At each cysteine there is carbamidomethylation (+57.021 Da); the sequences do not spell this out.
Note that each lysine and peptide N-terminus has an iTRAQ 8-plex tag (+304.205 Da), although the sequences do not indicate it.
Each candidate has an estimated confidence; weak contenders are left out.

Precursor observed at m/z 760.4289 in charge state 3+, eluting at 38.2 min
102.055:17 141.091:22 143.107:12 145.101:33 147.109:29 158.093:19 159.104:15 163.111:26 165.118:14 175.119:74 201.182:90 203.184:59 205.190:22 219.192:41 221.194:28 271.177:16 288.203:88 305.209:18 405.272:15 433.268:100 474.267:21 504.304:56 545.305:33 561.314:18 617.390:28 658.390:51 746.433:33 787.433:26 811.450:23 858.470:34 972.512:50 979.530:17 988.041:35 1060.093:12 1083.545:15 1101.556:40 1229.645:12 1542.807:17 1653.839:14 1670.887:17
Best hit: QALEKENAELAGELR - 99%
Modifications: only the fixed ones
Molecular formula: C84[13C]14H167N27[15N]2O32
Intensity explained: 59%
Cleavages seen: 13 of 14
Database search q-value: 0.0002
Precursor neutral mass: 2278.265 Da
Order taken from the database: G12-E13
Ions assigned: 102.055 is imm(E) | 158.093 is y1-NH3 | 175.119 is y1 | 271.177 is y2-NH3 | 288.203 is y2 | 433.268 is b1 | 474.267 is y4 | 504.304 is b2 | 545.305 is y5 | 617.390 is b3 | 658.390 is y6 | 746.433 is b4 | 787.433 is y7 | 811.450 is b9²⁺ | 858.470 is y8 | 972.512 is y9 | 988.041 is b13-NH3²⁺ | 1083.545 is y10-H2O | 1101.556 is y10

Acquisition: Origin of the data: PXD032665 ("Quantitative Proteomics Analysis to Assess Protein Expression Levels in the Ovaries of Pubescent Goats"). Organism of origin: Capra hircus. Sample details: strain: Anhui white goat; material: ovary; itraq mix: prepubertal and pubertal ovaries. Digest: trypsin. Instrument: Q Exactive HF.